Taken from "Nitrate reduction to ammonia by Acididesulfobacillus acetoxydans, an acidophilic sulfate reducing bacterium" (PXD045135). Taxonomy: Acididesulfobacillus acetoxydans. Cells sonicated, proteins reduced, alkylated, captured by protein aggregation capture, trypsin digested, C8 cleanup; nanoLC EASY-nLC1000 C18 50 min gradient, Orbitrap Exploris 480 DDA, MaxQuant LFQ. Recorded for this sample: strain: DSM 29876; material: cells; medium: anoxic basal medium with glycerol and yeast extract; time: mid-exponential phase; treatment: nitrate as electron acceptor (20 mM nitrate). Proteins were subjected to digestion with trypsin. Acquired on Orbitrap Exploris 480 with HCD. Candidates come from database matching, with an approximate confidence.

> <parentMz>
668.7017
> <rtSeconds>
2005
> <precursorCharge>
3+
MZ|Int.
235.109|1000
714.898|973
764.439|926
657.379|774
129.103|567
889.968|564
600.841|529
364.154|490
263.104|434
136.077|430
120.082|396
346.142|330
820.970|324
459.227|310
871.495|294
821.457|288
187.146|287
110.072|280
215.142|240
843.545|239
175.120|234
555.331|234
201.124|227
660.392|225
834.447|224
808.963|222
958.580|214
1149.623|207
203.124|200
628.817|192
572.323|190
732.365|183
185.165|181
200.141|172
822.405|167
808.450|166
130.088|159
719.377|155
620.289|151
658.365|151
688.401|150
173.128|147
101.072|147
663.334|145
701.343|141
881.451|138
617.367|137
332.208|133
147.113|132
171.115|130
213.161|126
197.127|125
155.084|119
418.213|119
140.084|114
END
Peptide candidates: {"DFTLVDLGGQDSKIIQVR": "99%"}
Modified residues: none | Chemical formula: C88H146N24O29 | Calculated mass: 2003.0688 Da | Share of listed intensity explained: 56% | Bonds covered: 10 of 17 | Protein: Activator of (R)-2-hydroxyglutaryl-CoA dehydratase (DEACI_0126, A0A8S0X2U2) | Residues whose order the peaks leave open: D1-F2, G9-Q10, S12-V17
Explained peaks:
Imm-Q	101.072
Imm-F	120.082
internal LG	171.115
y1	175.120
internal LV-CO	185.165
internal TL-CO	187.146
internal LV	213.161
internal TL	215.142
a2	235.109
b2	263.104
b3-H2O	346.142
b3	364.154
b4-H2O	459.227
y10^2	572.323
y11^2	600.841
y12^2	657.379
y13^2	714.898
y14^2	764.439
y15^2	820.970
y7	843.545
y16^2	871.495
y8	958.580